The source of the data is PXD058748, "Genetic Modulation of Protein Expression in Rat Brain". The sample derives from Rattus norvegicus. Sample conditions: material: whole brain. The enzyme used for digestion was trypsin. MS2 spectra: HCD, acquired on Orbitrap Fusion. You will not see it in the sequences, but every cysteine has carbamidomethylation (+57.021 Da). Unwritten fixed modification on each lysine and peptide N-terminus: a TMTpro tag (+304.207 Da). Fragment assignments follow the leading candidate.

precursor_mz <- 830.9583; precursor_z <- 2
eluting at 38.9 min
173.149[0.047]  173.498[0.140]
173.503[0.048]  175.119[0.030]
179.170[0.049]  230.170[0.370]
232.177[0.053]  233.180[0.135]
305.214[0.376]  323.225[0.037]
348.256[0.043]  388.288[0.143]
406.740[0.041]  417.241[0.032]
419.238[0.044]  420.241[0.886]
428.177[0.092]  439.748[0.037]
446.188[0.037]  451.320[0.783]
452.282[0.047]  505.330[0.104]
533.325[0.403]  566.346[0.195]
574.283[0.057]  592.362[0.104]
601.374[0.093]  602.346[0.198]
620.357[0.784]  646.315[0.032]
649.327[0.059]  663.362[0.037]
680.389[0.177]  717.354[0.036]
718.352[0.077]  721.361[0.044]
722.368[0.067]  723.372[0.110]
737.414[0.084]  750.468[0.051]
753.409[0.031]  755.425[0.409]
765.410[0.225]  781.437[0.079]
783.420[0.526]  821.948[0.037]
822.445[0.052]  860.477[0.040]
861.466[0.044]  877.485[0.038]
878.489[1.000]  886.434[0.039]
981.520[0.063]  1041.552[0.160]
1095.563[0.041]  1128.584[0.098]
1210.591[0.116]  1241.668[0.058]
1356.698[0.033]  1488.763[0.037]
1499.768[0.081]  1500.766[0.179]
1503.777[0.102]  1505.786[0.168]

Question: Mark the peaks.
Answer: y5 at 878.489, b1 at 420.241, b3 at 620.357, y1 at 451.320, b4 at 783.420, a4 at 755.425, b2 at 533.325, intact tag at 305.214, b4-H2O at 765.410, b3-H2O at 602.346, y2 at 566.346, y3 at 680.389, y6 at 1041.552, b8 at 1210.591, a3 at 592.362, a2 at 505.330, y7 at 1128.584, int PTND at 428.177, y4 at 781.437, b6 at 981.520, y8 at 1241.668, p-NH3(2+) at 822.445, y5-NH3 at 861.466, b7 at 1095.563, y5-H2O at 860.477, p-H2O(2+) at 821.948, y3-NH3 at 663.362, y5(2+) at 439.748

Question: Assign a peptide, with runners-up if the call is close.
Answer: DLSYPTNDK - 99%

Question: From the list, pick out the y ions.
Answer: y1, y2, y3, y4, y5, y6, y7 and y8.

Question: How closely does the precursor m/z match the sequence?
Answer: The m/z calculates to 830.9555, so the error is +3.3 ppm.

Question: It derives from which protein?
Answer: TBC1 domain family member 4 (Tbc1d4, D3ZGN0), residues 1293 to 1301.

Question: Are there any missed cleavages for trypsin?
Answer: No, none.